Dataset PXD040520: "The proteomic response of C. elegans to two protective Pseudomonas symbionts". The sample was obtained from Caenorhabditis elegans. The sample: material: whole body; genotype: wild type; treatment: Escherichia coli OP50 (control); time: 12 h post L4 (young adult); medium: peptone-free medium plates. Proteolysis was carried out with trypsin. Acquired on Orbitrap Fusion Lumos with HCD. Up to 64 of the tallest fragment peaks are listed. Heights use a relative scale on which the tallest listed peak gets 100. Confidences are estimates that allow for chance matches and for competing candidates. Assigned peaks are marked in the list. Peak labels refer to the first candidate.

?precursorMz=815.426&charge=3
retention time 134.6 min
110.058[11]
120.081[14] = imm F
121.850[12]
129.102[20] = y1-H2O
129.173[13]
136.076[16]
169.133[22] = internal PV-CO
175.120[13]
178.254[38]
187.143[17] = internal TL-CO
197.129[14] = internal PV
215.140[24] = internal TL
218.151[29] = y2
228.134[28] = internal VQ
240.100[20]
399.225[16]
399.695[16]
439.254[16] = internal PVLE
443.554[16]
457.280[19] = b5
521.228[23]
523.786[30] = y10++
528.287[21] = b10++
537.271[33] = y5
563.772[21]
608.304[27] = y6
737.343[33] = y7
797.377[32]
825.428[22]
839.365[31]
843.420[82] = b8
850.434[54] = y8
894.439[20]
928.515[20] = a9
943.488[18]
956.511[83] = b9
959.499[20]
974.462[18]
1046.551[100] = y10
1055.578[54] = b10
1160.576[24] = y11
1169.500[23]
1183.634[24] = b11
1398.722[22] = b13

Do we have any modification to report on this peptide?
Yes, it has deamidation on N21.

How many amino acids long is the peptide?
Residue count: 23.

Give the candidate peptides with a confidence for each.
{"KGGTLEEQIVQTNPVLEAFGN[+0.9840]AK": "high, 95%"}

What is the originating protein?
Myosin-3 (myo-3, P12844), residues 215 to 237.

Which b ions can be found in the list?
b5, b8, b9, b10, b11 and b13.

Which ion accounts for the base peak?
m/z 1046.551 is due to y10, that is, the last 10 residues (PVLEAFGNAK), charge 1+.